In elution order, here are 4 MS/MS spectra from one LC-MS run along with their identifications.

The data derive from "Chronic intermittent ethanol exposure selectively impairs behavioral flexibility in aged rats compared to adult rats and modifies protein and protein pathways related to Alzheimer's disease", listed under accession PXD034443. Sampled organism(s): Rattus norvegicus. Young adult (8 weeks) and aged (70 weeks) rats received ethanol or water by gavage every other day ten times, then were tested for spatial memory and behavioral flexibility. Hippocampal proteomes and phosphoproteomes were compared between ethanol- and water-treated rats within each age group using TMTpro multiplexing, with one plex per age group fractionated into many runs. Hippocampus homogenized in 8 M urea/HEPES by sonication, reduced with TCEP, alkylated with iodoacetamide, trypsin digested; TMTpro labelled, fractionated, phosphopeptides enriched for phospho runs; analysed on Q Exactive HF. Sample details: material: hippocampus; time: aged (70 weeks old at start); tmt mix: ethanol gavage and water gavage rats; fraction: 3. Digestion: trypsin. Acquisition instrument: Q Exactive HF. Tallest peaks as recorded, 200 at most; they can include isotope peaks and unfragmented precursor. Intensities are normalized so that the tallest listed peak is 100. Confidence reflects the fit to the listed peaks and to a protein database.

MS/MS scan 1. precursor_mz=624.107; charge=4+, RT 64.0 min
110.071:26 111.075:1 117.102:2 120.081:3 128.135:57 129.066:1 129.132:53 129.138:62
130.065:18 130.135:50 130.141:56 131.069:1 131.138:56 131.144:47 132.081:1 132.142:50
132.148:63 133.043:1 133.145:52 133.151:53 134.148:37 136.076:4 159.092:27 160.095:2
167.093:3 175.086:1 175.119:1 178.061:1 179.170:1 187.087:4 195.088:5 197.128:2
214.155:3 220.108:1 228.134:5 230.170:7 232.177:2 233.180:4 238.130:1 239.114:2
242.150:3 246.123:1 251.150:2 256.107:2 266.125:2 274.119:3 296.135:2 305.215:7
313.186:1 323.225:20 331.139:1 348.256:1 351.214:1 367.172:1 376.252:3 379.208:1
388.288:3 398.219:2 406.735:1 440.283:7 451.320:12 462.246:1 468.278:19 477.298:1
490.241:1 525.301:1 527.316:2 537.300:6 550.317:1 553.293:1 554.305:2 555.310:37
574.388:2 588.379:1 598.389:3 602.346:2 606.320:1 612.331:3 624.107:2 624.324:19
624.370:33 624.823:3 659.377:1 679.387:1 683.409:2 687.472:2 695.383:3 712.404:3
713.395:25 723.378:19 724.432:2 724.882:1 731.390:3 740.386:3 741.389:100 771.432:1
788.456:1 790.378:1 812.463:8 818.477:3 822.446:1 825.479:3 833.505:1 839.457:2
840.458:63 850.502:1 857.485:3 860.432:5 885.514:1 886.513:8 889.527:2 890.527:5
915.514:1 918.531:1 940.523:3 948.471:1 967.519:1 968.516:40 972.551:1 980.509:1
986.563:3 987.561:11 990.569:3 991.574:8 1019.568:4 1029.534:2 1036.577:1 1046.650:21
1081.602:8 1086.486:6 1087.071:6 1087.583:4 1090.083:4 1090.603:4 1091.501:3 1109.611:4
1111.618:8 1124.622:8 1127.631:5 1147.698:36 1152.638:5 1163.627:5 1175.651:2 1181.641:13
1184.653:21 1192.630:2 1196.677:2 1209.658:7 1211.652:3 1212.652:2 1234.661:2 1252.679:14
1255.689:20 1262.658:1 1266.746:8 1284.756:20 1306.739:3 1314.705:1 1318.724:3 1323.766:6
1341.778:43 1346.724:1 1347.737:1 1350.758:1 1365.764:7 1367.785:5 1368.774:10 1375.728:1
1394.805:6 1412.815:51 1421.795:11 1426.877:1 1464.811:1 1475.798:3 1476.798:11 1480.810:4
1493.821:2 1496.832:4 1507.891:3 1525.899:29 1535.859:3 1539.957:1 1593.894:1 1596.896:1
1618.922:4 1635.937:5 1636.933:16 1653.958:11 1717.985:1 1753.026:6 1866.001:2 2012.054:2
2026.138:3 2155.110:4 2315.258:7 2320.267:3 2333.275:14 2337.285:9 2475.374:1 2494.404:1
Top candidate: (tmtpro)-TYVGDQLQRTSK(tmtpro)VYAR
ID confidence: 0.90
PTMs: a TMTpro tag on the N-terminus and a TMTpro tag on K12; Bonds covered: 7 of 15; Species: Rattus norvegicus
Fragment annotation:
ion	m/z
reporter ion	128.135
reporter ion	129.132
reporter ion	129.138
reporter ion	130.135
reporter ion	130.141
reporter ion	131.138
reporter ion	131.144
reporter ion	132.142
reporter ion	132.148
reporter ion	133.145
reporter ion	133.151
reporter ion	134.148
Y immonium	136.076
y(1)+	175.119
intact tag	305.215
prec++++	624.107
b(10)-H2O++	724.882
y(11)-H2O++	818.477
b(5)-H2O+	822.446
b(5)+	840.458
b(6)+	968.516
b(7)+	1081.602
b(14)++	1124.622
b(8)-NH3+	1192.630
b(8)+	1209.658
y(8)-H2O+	1266.746
y(8)+	1284.756
b(9)-H2O+	1347.737
b(9)+	1365.764
y(9)-H2O+	1394.805
y(9)+	1412.815
y(10)-H2O+	1507.891
y(10)+	1525.899
y(11)-H2O+	1635.937
y(11)-NH3+	1636.933
y(11)+	1653.958

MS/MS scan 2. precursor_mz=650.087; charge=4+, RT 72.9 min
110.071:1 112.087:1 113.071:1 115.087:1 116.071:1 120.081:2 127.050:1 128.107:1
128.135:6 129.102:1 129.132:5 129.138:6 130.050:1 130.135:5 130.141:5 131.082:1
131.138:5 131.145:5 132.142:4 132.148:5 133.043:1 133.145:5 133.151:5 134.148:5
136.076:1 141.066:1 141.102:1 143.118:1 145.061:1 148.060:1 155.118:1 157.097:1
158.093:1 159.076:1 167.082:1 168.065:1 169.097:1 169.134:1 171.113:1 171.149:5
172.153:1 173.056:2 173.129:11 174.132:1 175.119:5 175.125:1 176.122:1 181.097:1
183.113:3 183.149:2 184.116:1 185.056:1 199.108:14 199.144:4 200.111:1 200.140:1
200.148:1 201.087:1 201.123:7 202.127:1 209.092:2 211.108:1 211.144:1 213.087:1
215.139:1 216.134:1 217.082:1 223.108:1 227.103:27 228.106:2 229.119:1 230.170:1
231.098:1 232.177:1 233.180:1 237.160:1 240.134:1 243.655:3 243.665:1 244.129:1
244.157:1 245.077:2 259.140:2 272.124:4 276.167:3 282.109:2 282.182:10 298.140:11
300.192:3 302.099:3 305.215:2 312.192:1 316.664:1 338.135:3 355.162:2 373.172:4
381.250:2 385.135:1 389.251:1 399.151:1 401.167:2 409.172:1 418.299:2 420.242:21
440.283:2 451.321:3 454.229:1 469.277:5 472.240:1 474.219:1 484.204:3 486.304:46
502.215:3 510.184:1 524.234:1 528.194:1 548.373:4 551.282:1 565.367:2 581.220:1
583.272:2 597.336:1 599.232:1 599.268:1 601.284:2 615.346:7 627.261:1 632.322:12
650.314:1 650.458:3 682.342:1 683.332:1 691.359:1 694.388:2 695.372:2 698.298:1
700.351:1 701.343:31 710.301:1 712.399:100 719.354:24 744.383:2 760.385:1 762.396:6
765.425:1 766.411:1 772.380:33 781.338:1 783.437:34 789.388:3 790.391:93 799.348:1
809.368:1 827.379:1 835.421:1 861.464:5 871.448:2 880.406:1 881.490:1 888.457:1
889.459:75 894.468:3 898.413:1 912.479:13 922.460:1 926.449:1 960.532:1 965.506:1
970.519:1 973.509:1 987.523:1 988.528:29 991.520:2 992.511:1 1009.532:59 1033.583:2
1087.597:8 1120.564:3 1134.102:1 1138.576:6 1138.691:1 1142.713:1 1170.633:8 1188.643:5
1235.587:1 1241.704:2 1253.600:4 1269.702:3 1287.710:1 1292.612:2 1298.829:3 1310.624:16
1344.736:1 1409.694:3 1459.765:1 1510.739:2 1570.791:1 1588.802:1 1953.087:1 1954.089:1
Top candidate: (tmtpro)-DPDSAVVVTVGDEPEAPEPITR
ID confidence: 0.99
PTMs: a TMTpro tag on the N-terminus; Bonds covered: 20 of 21; Species: Rattus norvegicus
Fragment annotation:
ion	m/z
R-NH3 immonium	112.087
reporter ion	128.135
int VG-CO	129.102
reporter ion	129.132
reporter ion	129.138
reporter ion	130.135
reporter ion	130.141
int SA-CO	131.082
reporter ion	131.138
reporter ion	131.145
reporter ion	132.142
reporter ion	132.148
reporter ion	133.145
reporter ion	133.151
reporter ion	134.148
int SA-H2O	141.066
int AP-CO	141.102
int AV-CO	143.118
int GD-CO	145.061
int VG	157.097
y(1)-NH3+	158.093
int SA	159.076
int AP	169.097
int AV	171.113
int VV-CO	171.149
int VV-CO isotope	172.153
int GD	173.056
int VT-CO	173.129
int VT-CO isotope	174.132
y(1)+	175.119
y(1)+ isotope	176.122
int VT-H2O	183.113
int PI-CO	183.149
int VT-H2O isotope	184.116
int EP-CO	199.108
int VV	199.144
int EP-CO isotope	200.111
int VV isotope	200.148
int EA	201.087
int VT	201.123
int VT isotope	202.127
int EP-H2O	209.092
int PI	211.144
int PD	213.087
int IT	215.139
int DE-CO	217.082
int EP	227.103
int EP isotope	228.106
y(4)++	243.655
y(4)++ isotope	244.157
int DE	245.077
y(2)-NH3+	259.140
int VGD	272.124
y(2)+	276.167
int VVT-H2O	282.182
int PEA	298.140
int VVT	300.192
int GDE	302.099
intact tag	305.215
int PIT	312.192
int DSAV	373.172
y(3)+	389.251
int GDEP	399.151
int VGDE	401.167
b(1)+	420.242
y(4)-NH3+	469.277
y(4)+	486.304
int PEAPE	524.234
y(5)-H2O+	597.336
y(5)+	615.346
b(3)+	632.322
a(4)+	691.359
y(6)-H2O+	694.388
y(6)-NH3+	695.372
b(4)-H2O+	701.343
y(6)+	712.399
b(4)+	719.354
a(5)+	762.396
y(7)-H2O+	765.425
y(7)-NH3+	766.411
b(5)-H2O+	772.380
y(7)+	783.437
b(5)+	790.391
a(6)+	861.464
b(6)-H2O+	871.448
b(6)+	889.459
y(8)-H2O+	894.468
y(8)+	912.479
a(7)+	960.532
b(7)-H2O+	970.519
b(7)+	988.528
y(9)-H2O+	991.520
y(9)-NH3+	992.511
y(9)+	1009.532
b(8)+	1087.597
y(10)-H2O+	1120.564
y(10)+	1138.576
b(9)-H2O+	1170.633
b(9)+	1188.643
y(11)-H2O+	1235.587
y(11)+	1253.600
b(10)-H2O+	1269.702
b(10)+	1287.710
y(12)-H2O+	1292.612
y(12)+	1310.624
b(11)+	1344.736
y(13)+	1409.694
b(12)+	1459.765
y(14)+	1510.739
b(13)-H2O+	1570.791
b(13)+	1588.802

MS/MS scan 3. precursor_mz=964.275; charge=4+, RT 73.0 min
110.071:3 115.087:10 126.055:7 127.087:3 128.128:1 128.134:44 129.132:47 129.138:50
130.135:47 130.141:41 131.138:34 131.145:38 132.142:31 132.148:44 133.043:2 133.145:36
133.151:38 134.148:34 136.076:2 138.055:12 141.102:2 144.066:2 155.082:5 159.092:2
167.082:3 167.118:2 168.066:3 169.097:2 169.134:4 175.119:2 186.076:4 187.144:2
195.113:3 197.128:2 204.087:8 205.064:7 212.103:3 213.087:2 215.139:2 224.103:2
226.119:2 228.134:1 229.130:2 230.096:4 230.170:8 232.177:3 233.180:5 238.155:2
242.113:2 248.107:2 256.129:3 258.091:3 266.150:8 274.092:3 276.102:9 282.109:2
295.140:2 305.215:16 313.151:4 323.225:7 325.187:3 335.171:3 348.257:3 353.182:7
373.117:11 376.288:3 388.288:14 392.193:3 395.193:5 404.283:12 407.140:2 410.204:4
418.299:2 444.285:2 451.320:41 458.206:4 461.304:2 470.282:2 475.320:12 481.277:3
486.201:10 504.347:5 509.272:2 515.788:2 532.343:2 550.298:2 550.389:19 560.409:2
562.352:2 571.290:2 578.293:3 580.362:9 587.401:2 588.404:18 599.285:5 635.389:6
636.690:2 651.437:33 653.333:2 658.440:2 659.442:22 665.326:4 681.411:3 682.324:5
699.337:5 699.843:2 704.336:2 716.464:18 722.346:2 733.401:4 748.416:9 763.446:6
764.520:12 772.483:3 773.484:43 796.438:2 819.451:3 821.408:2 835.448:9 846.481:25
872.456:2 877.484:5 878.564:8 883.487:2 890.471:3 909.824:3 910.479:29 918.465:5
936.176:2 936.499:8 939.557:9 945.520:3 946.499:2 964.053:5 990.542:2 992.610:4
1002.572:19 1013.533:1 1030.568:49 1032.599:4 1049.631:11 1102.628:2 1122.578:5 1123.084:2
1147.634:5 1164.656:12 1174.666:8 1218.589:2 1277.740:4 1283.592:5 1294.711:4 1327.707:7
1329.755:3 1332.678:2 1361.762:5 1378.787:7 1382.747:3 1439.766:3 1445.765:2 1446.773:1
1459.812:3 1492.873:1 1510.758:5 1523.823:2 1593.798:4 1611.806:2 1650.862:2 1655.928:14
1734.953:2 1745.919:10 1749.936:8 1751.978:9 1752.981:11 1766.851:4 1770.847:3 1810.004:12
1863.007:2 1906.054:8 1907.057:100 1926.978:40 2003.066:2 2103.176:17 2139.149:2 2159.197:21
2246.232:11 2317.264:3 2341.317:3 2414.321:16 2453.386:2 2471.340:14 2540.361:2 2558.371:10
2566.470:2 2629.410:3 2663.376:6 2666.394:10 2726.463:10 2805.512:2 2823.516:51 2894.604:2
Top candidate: (tmtpro)-VALAGGPC(cam)PPASGPASGPVPGPPVERPPLATDEK(tmtpro)
ID confidence: 0.90
PTMs: a TMTpro tag on the N-terminus, carbamidomethylation on C8 and a TMTpro tag on K34; Bonds covered: 20 of 33; Species: Rattus norvegicus
Fragment annotation:
ion	m/z
reporter ion	128.128
reporter ion	128.134
reporter ion	129.132
reporter ion	129.138
reporter ion	130.135
reporter ion	130.141
reporter ion	131.138
reporter ion	131.145
reporter ion	132.142
reporter ion	132.148
C(cam) immonium	133.043
reporter ion	133.145
reporter ion	133.151
reporter ion	134.148
int GGP	212.103
int SGP-H2O	224.103
int GPA	226.119
int SGP	242.113
int PAS	256.129
int PPA	266.150
intact tag	305.215
int PASG	313.151
int PPAS	353.182
a(1)+	376.288
b(1)+	404.283
int PPASG	410.204
y(1)+	451.320
b(2)+	475.320
int PASGPV	509.272
a(3)+	560.409
y(2)-H2O+	562.352
y(2)+	580.362
b(3)+	588.404
b(4)+	659.442
b(5)+	716.464
b(6)+	773.484
y(4)+	796.438
y(25)+++	909.824
y(15)-NH3++	945.520
a(8)+	1002.572
b(8)+	1030.568
y(8)+	1174.666
b(12)+	1382.747
b(13)+	1439.766
y(10)+	1459.812
y(12)+	1655.928
y(13)+	1752.981
y(14)+	1810.004
y(15)+	1907.057
y(17)+	2103.176
b(26)-NH3+	2663.376

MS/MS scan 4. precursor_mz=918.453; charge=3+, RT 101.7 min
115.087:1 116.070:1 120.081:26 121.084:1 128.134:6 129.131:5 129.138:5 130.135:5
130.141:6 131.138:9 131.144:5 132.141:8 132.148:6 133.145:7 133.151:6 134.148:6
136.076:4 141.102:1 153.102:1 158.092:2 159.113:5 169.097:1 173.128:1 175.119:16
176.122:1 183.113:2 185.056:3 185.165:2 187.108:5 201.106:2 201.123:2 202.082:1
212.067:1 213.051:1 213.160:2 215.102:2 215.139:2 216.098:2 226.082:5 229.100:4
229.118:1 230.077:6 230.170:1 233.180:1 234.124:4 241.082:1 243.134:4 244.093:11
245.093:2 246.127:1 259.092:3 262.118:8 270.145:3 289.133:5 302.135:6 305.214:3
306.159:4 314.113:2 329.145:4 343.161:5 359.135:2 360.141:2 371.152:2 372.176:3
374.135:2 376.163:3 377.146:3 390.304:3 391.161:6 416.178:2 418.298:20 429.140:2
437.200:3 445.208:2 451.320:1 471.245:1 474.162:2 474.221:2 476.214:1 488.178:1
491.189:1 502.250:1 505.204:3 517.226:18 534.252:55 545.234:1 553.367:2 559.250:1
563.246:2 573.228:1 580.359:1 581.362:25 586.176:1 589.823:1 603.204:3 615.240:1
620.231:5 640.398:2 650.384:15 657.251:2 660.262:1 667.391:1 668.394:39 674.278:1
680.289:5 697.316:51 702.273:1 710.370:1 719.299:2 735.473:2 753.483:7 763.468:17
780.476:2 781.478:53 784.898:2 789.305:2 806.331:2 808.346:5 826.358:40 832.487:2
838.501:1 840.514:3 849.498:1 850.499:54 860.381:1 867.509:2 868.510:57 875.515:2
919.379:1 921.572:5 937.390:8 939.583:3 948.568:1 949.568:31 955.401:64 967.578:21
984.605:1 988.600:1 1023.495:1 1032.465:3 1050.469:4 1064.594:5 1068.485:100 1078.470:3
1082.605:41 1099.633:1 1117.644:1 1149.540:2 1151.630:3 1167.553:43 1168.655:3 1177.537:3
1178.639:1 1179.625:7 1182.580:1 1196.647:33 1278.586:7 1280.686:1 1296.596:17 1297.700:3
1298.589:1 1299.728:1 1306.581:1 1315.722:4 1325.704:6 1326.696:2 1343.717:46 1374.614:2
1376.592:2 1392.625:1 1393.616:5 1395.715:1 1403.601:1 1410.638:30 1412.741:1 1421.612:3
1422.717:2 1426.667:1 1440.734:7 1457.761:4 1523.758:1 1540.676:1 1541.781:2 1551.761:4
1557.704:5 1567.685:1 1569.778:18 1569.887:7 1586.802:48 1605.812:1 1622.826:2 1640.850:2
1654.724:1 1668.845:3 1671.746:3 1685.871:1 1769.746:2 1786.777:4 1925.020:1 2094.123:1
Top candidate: (tmtpro)-LYSLSVDNFNEVLEEYPMMR
ID confidence: 0.99
PTMs: a TMTpro tag on the N-terminus; Bonds covered: 19 of 19
Fragment annotation:
ion	m/z
F immonium	120.081
F immonium isotope	121.084
reporter ion	128.134
reporter ion	129.131
reporter ion	129.138
reporter ion	130.135
reporter ion	130.141
reporter ion	131.138
reporter ion	131.144
reporter ion	132.141
reporter ion	132.148
reporter ion	133.145
reporter ion	133.151
reporter ion	134.148
Y immonium	136.076
y(1)-NH3+	158.092
int SV-CO	159.113
int SV-H2O	169.097
int SL-CO	173.128
y(1)+	175.119
y(1)+ isotope	176.122
int SL-H2O	183.113
int VL-CO	185.165
int SV	187.108
int PM-CO	201.106
int SL	201.123
int DN-CO	202.082
int VL	213.160
int VD	215.102
int LE-CO	215.139
int NE-CO	216.098
int NE-H2O	226.082
int PM	229.100
int EV	229.118
int DN	230.077
int NF-CO	234.124
int EE-H2O	241.082
int LE	243.134
int NE	244.093
int EE	259.092
int NF	262.118
y(2)-NH3+	289.133
int SVD	302.135
intact tag	305.214
y(2)+	306.159
int VDN	329.145
int NEV	343.161
int PMM	360.141
int LEE	372.176
int NFN	376.163
int DNF	377.146
a(1)+	390.304
int FNE	391.161
int SVDN	416.178
b(1)+	418.298
y(3)+	437.200
int EVLE	471.245
int VDNF	476.214
int DNFN	491.189
int NFNE	505.204
y(4)-NH3+	517.226
y(4)+	534.252
a(2)+	553.367
b(2)+	581.362
a(3)+	640.398
b(3)-H2O+	650.384
b(3)+	668.394
y(5)-NH3+	680.289
y(5)+	697.316
a(4)+	753.483
b(4)-H2O+	763.468
b(4)+	781.478
y(6)-H2O+	808.346
y(6)+	826.358
a(5)+	840.514
b(5)-H2O+	850.499
b(5)+	868.510
y(7)-H2O+	937.390
a(6)+	939.583
b(6)-H2O+	949.568
y(7)+	955.401
b(6)+	967.578
y(8)-H2O+	1050.469
b(7)-H2O+	1064.594
y(8)+	1068.485
b(7)+	1082.605
y(9)-H2O+	1149.540
y(9)+	1167.553
a(8)+	1168.655
b(8)-H2O+	1178.639
b(8)-NH3+	1179.625
b(8)+	1196.647
y(10)-H2O+	1278.586
y(10)+	1296.596
a(9)+	1315.722
b(9)-H2O+	1325.704
b(9)+	1343.717
y(11)-H2O+	1392.625
y(11)-NH3+	1393.616
y(11)+	1410.638
b(10)-NH3+	1440.734
b(10)+	1457.761
y(12)-NH3+	1540.676
y(12)+	1557.704
b(11)-NH3+	1569.778
b(11)+	1586.802
y(13)-NH3+	1654.724
b(12)-NH3+	1668.845
y(13)+	1671.746
b(12)+	1685.871
y(14)-NH3+	1769.746
y(14)+	1786.777